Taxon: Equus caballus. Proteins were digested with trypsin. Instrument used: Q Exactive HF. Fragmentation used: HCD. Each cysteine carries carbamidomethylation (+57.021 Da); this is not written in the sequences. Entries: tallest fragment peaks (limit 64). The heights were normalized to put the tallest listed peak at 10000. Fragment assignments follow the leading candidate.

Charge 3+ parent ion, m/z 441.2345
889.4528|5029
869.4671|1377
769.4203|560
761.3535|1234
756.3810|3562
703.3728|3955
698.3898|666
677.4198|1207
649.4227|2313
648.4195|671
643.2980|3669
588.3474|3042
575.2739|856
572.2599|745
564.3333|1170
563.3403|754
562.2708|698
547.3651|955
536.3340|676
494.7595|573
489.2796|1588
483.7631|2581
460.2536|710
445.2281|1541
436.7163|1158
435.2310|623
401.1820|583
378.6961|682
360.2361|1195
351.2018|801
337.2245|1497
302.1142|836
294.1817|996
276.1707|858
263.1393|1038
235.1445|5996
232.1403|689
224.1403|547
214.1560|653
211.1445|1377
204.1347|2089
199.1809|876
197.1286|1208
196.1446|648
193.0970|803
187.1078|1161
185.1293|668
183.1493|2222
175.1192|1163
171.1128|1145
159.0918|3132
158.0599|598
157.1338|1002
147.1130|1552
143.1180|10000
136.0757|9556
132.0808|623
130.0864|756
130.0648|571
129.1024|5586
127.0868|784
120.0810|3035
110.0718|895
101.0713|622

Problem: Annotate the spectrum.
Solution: y1 +K (147.1130) | y3 +GR (360.2361) | y4 +E (489.2796) | y5 +V (588.3474) | y6 +D (703.3728) | y7 +W (889.4528) | y7++ (445.2281) | y8++ +V (494.7595) | b2 +GI (171.1128) | y1-H2O (129.1024) | y1-NH3 (130.0864) | y7-NH3++ (436.7163) | a2 (143.1180) | precursor-H2O+++ (435.2310) | YV-CO internal (235.1445) | YV internal (263.1393) | WD internal (302.1142) | VWD internal (401.1820) | imm(Y) (136.0757) | imm(W) (159.0918)

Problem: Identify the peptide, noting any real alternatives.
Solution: GIYVWDVEGRK - near certain, 98%

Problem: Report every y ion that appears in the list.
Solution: y1, y3, y4, y5, y6, y7 and y8.